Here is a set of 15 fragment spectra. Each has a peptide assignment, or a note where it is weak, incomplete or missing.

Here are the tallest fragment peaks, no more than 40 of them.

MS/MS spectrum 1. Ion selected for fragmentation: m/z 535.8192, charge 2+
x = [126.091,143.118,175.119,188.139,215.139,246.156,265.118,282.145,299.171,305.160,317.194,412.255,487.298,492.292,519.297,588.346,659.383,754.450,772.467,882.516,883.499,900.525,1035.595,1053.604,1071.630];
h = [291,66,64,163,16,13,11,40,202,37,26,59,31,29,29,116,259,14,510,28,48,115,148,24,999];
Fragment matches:
* 175.119 = y1 +R
* 772.467 = y6
* 900.525 = y7 +Q
* 299.171 = b3 +GIQ
* 754.450 = y6-H2O
* 882.516 = y7-H2O
* 883.499 = y7-NH3
* 282.145 = b3-NH3
* 143.118 = a2
Candidate sequences:
1. GIQKIDIQR 0.75
2. something unlisted 0.25

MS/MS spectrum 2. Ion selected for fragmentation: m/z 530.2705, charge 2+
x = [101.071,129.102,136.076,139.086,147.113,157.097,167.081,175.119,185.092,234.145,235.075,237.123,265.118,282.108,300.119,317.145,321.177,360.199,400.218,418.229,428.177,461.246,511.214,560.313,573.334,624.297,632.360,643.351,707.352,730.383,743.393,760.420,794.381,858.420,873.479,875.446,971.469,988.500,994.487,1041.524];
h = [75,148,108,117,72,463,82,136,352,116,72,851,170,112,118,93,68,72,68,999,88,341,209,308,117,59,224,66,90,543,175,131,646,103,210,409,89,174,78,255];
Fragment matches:
* 147.113 = y1 +K
* 234.145 = y2 +S
* 321.177 = y3 +S
* 418.229 = y4 +P
* 632.360 = y6 +TL
* 760.420 = y7 +Q
* 875.446 = y8 +D
* 185.092 = b2 +(+26.02)-AS
* 300.119 = b3 +D
* 428.177 = b4 +Q
* 129.102 = y1-H2O
* 400.218 = y4-H2O
* 743.393 = y7-NH3
* 858.420 = y8-NH3
* 167.081 = b2-H2O
* 282.108 = b3-H2O
* 511.214 = b5-H2O
* 624.297 = b6-H2O
* 157.097 = a2
* 101.071 = Q immonium
Candidate sequences:
1. (+26.02)-ASDQTLPSSK 0.30
2. something unlisted 0.70

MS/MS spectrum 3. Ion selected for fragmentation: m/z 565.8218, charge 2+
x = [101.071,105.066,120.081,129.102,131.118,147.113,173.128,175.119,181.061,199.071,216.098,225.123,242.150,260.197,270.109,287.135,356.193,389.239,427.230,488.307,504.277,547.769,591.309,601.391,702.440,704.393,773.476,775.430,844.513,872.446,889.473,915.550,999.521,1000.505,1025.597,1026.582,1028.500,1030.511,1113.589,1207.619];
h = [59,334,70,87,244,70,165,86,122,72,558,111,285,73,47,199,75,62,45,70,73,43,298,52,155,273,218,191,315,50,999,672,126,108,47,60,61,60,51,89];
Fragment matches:
* 147.113 = y1 +K
* 260.197 = y2 +L
* 389.239 = y3 +E
* 488.307 = y4 +V
* 601.391 = y5 +L
* 702.440 = y6 +T
* 773.476 = y7 +A
* 844.513 = y8 +A
* 915.550 = y9 +A
* 216.098 = b2 +SQ
* 287.135 = b3 +A
* 129.102 = y1-H2O
* 1025.597 = y10-H2O
* 1026.582 = y10-NH3
* 199.071 = b2-NH3
* 270.109 = b3-NH3
* 101.071 = Q immonium
Candidate sequences:
1. SQAAATLVELK 0.75
2. something unlisted 0.25

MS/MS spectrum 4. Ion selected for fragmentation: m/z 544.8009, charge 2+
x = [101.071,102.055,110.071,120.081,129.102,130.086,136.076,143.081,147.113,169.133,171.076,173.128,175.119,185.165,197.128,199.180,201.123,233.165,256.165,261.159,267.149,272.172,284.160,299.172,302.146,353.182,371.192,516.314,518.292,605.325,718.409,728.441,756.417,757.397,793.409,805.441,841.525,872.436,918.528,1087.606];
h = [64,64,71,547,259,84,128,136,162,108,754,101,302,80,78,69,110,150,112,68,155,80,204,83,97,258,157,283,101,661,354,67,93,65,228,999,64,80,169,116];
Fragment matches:
* 175.119 = y1 +R
* 518.292 = y4 +TIE
* 605.325 = y5 +S
* 718.409 = y6 +L
* 805.441 = y7 +S
* 918.528 = y8 +L
* 171.076 = b2 +(+26.02)-SG
* 284.160 = b3 +L
* 371.192 = b4 +S
* 353.182 = b4-H2O
* 143.081 = a2
* 256.165 = a3
* 173.128 = internal LS-CO
* 201.123 = internal LS
* 102.055 = E immonium
Candidate sequences:
1. (+26.02)-SGLSLSTIER 0.80
2. something unlisted 0.20

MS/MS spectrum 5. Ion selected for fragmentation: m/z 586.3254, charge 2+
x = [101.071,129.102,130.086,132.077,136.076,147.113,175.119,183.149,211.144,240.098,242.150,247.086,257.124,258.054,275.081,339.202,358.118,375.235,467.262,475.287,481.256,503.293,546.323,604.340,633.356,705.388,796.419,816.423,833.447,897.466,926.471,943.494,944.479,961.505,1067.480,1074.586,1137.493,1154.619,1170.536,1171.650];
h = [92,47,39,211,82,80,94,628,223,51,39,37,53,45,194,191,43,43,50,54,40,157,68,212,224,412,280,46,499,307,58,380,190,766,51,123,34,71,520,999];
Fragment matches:
* 175.119 = y1 +R
* 375.235 = y3 +SI
* 503.293 = y5 +GA
* 604.340 = y6 +T
* 705.388 = y7 +T
* 833.447 = y8 +Q
* 961.505 = y9 +Q
* 481.256 = y9^2
* 1074.586 = y10 +I
* 211.144 = b2 +PI
* 339.202 = b3 +Q
* 467.262 = b4 +Q
* 816.423 = y8-NH3
* 943.494 = y9-H2O
* 944.479 = y9-NH3
* 183.149 = a2
* 242.150 = internal IQ
* 257.124 = internal QQ
* 101.071 = Q immonium
Candidate sequences:
1. PIQQTTGASIR 0.99
Chemical formula: C49H86N16O17

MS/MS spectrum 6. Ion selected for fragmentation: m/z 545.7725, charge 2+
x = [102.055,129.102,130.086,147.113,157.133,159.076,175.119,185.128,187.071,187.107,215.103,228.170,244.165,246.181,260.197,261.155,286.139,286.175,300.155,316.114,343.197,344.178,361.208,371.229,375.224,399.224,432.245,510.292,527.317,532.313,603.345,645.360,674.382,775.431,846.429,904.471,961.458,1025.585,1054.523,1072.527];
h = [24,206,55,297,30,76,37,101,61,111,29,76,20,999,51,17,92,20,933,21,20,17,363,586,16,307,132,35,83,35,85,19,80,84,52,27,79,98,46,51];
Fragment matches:
* 147.113 = y1 +K
* 246.181 = y2 +V
* 532.313 = y5 +SAQ
* 603.345 = y6 +A
* 674.382 = y7 +A
* 775.431 = y8 +T
* 904.471 = y9 +E
* 187.071 = b2 +N(+0.98)A
* 316.114 = b3 +E
* 129.102 = y1-H2O
* 130.086 = y1-NH3
* 228.170 = y2-H2O
* 159.076 = a2
* 102.055 = E immonium
Candidate sequences:
1. N(+0.98)AETAASAQVK 0.98
Chemical formula: C44H75N13O19

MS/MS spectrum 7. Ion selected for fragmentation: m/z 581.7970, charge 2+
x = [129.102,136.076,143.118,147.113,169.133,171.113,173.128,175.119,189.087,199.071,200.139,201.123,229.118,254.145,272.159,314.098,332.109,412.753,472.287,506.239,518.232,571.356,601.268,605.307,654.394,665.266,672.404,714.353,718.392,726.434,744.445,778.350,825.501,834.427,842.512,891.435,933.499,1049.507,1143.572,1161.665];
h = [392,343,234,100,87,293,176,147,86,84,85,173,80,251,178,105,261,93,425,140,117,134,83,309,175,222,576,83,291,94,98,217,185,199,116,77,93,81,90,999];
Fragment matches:
* 175.119 = y1 +R
* 518.232 = y4 +NNN(+0.98)
* 665.266 = y5 +M(+15.99)
* 778.350 = y6 +L
* 891.435 = y7 +L
* 1049.507 = y9 +GT
* 171.113 = b2 +LG
* 272.159 = b3 +T
* 601.268 = y5-CH4SO
* 714.353 = y6-CH4SO
* 143.118 = a2
Candidate sequences:
1. LGTLLM(+15.99)NNN(+0.98)R 0.60
2. LGTLLM(+15.99)N(+0.98)NNR 0.30
3. LGTLLM(+15.99)NN(+0.98)NR 0.10
The doubt is over which residue is modified.

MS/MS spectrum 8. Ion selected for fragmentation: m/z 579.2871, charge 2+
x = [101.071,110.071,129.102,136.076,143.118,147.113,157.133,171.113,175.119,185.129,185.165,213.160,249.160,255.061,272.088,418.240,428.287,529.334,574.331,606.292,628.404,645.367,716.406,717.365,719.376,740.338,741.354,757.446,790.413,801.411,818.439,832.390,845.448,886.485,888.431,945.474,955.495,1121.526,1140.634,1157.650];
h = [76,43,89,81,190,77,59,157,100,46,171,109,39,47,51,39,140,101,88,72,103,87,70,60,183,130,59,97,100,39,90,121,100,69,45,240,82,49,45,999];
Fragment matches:
* 147.113 = y1 +K
* 428.287 = y4 +PIA
* 529.334 = y5 +T
* 628.404 = y6 +V
* 757.446 = y7 +E
* 886.485 = y8 +E
* 272.088 = b2 +(+42.01)-DN
* 129.102 = y1-H2O
* 255.061 = b2-NH3
Candidate sequences:
1. (+42.01)-DNEEVTPIAK 0.75
2. something unlisted 0.25

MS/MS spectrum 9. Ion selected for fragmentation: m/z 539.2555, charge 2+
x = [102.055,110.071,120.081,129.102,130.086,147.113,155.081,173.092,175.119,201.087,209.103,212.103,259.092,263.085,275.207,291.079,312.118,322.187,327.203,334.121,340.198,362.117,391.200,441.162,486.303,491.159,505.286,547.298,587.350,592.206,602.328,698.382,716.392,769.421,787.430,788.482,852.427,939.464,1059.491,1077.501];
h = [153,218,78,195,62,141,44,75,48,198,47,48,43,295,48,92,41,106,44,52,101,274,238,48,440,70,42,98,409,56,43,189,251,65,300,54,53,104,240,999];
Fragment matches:
* 147.113 = y1 +K
* 275.207 = y2 +K
* 486.303 = y4 +PN
* 587.350 = y5 +T
* 716.392 = y6 +E
* 787.430 = y7 +A
* 291.079 = b2 +C(+39.99)F
* 362.117 = b3 +A
* 491.159 = b4 +E
* 592.206 = b5 +T
* 129.102 = y1-H2O
* 130.086 = y1-NH3
* 698.382 = y6-H2O
* 769.421 = y7-H2O
* 263.085 = a2
* 334.121 = a3
* 1077.501 = parent
* 173.092 = internal AE-CO
* 201.087 = internal AE
* 212.103 = internal PN
* 340.198 = internal PNK
* 102.055 = E immonium
* 120.081 = F immonium
Candidate sequences:
1. C(+39.99)FAETPNKK 0.75
2. something unlisted 0.25

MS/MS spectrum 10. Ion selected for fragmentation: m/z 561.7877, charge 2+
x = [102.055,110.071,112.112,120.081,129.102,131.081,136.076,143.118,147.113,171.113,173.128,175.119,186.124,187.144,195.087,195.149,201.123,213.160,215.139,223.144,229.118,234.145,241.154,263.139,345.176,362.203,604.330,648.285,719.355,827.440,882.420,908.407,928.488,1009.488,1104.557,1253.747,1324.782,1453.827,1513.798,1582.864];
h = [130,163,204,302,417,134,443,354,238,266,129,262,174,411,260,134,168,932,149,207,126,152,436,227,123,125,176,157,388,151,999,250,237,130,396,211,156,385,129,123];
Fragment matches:
* 147.113 = y1 +K
* 234.145 = y2 +S
* 362.203 = y3 +Q
* 604.330 = y5 +EI
* 719.355 = y6 +D
* 882.420 = y7 +Y
* 241.154 = b2 +(+26.02)-LT
* 648.285 = b5 +YDE
* 129.102 = y1-H2O
* 345.176 = y3-NH3
* 223.144 = b2-H2O
* 112.112 = a1
* 213.160 = a2
* 102.055 = E immonium
* 136.076 = Y immonium
Candidate sequences:
1. (+26.02)-LTYDEIQSK 0.60
2. something unlisted 0.40

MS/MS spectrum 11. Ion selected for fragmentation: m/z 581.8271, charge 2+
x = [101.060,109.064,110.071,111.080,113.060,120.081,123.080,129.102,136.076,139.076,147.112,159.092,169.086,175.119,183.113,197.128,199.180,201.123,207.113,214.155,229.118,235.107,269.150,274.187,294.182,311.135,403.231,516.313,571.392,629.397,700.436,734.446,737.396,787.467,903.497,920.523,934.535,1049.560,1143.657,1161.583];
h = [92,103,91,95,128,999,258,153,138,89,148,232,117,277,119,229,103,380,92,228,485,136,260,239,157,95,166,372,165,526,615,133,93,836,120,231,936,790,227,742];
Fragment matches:
* 175.119 = y1 +R
* 274.187 = y2 +V
* 403.231 = y3 +E
* 516.313 = y4 +L
* 629.397 = y5 +L
* 700.436 = y6 +A
* 787.467 = y7 +S
* 934.535 = y8 +F
* 1049.560 = y9 +D
* 229.118 = b2 +ID
* 201.123 = a2
* 207.113 = internal FS-CO
* 235.107 = internal FS
* 120.081 = F immonium
Candidate sequences:
1. IDFSALLEVR 0.99
Chemical formula: C53H87N13O16 | Termini: one end was not made by the enzyme

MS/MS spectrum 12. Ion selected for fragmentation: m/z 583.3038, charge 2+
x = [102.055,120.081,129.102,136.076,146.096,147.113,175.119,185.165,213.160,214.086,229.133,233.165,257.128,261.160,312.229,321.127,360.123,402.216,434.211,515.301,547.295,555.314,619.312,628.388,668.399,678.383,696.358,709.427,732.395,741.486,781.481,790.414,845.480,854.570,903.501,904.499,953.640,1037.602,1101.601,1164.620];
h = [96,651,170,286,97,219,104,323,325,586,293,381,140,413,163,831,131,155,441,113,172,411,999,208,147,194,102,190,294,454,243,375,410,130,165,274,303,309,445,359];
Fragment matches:
* 147.113 = y1 +K
* 619.312 = y5
* 732.395 = y6 +I
* 845.480 = y7 +I
* 321.127 = b2 +(+42.01)-FM
* 434.211 = b3 +I
* 547.295 = b4 +I
* 129.102 = y1-H2O
* 555.314 = y5-CH4SO
* 668.399 = y6-CH4SO
* 781.481 = y7-CH4SO
* 360.123 = internal PDM(+15.99)
* 120.081 = F immonium
Candidate sequences:
1. (+42.01)-FMIIPDM(+15.99)LK 0.80
2. something unlisted 0.20

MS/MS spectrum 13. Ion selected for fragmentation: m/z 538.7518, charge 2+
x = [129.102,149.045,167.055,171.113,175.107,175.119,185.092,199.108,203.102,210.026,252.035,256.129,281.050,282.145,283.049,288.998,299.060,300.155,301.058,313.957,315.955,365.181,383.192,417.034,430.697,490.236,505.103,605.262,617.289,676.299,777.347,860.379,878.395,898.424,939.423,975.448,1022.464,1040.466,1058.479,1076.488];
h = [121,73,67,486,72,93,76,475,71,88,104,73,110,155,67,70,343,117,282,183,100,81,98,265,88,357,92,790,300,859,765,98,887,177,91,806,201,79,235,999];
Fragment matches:
* 175.119 = y1 +R
* 490.236 = y5
* 605.262 = y6 +N(+0.98)
* 676.299 = y7 +A
* 777.347 = y8 +T
* 878.395 = y9 +T
* 975.448 = y10 +P
* 199.108 = b2 +TP
* 300.155 = b3 +T
* 860.379 = y9-H2O
* 430.697 = y9-H2O^2
* 282.145 = b3-H2O
* 383.192 = b4-H2O
* 171.113 = a2
* 1076.488 = parent
* 175.107 = internal TT-CO
* 185.092 = internal TT-H2O
* 203.102 = internal TT
Candidate sequences:
1. TPTTAN(+0.98)GNSGR 0.99
Chemical formula: C41H69N15O19

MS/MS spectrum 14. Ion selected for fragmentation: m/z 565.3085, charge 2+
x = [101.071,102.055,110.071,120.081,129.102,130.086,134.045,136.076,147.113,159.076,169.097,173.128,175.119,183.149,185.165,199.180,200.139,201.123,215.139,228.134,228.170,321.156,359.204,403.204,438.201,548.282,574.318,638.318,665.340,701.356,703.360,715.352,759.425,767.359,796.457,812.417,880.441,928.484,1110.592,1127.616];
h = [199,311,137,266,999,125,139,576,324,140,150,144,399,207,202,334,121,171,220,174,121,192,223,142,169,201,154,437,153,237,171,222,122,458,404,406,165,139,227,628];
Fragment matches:
* 175.119 = y1 +R
* 359.204 = y3 +PS
* 701.356 = y6 +NID
* 928.484 = y8 +NL
* 201.123 = b2 +IS
* 173.128 = a2
Candidate sequences:
1. ISNLNIDPSR selected as M+1 0.35
2. something unlisted 0.65

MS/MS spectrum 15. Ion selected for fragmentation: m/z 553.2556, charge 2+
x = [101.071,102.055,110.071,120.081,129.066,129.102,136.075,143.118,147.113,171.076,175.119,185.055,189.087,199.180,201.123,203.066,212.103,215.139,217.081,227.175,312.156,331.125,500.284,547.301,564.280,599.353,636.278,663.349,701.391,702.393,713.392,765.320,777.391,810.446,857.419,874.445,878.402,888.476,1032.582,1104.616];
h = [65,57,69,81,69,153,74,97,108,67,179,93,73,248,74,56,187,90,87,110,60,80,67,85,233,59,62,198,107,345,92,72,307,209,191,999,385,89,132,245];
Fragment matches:
* 175.119 = y1 +R
* 564.280 = y4 +EM(+15.99)I
* 663.349 = y5 +V
* 777.391 = y6 +N
* 874.445 = y7 +P
* 500.284 = y4-CH4SO
* 599.353 = y5-CH4SO
* 713.392 = y6-CH4SO
* 810.446 = y7-CH4SO
* 857.419 = y7-NH3
* 203.066 = a2
* 102.055 = E immonium
Candidate sequences:
1. DDPNVEM(+15.99)IR selected as M+1 0.99
Chemical formula: C44H73N13O18S

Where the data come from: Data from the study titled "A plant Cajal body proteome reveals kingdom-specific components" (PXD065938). The sample was taken from Nicotiana benthamiana. Peptides were generated by digestion with trypsin. Where isotope peaks gave a fragment's charge, it was converted to its singly charged m/z.